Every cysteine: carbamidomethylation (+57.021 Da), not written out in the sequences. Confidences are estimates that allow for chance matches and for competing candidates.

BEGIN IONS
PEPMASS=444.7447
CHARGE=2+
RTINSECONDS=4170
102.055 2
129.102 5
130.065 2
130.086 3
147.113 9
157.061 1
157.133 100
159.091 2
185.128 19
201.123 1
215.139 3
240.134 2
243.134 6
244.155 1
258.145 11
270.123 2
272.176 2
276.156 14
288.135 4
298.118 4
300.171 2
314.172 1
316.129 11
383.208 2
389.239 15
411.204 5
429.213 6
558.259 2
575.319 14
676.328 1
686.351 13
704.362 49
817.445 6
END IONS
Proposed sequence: AIEWLEK [very high, 99%]
Modified residues: none
Molecular formula: C42H65N9O12
Calculated monoisotopic mass: 887.4753 Da
Mass error: -0.5 ppm
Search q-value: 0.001
Source protein: Endoplasmic reticulum chaperone BIP (RvY_10061-1, A0A1D1VBI0)
Assigned peaks: y1+ = 147.113 | y2+ = 276.156 | y3+ = 389.239 | y4+ = 575.319 | y5+ = 704.362 | y6+ = 817.445 | b2+ = 185.128 | b3+ = 314.172 | y1-H2O+ = 129.102 | y1-NH3+ = 130.086 | y2-H2O+ = 258.145 | y5-H2O+ = 686.351 | a2+ = 157.133 | int(IE-CO) = 215.139 | int(IE) = 243.134 | int(WL-CO) = 272.176 | int(EW-CO) = 288.135 | int(EW-H2O) = 298.118 | int(WL) = 300.171 | int(EW) = 316.129 | int(IEW-H2O) = 411.204 | int(IEW) = 429.213 | int(EWLE) = 558.259 | immonium E = 102.055 | immonium W = 159.091

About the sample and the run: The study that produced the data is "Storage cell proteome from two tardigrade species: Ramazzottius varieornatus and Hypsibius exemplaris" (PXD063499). The study's record names Ramazzottius varieornatus and Hypsibius exemplaris. Sample conditions: material: storage cells; treatment: starved 48 h. Protein cleavage by trypsin. Spectra from Orbitrap Exploris 480, fragmentation method HCD.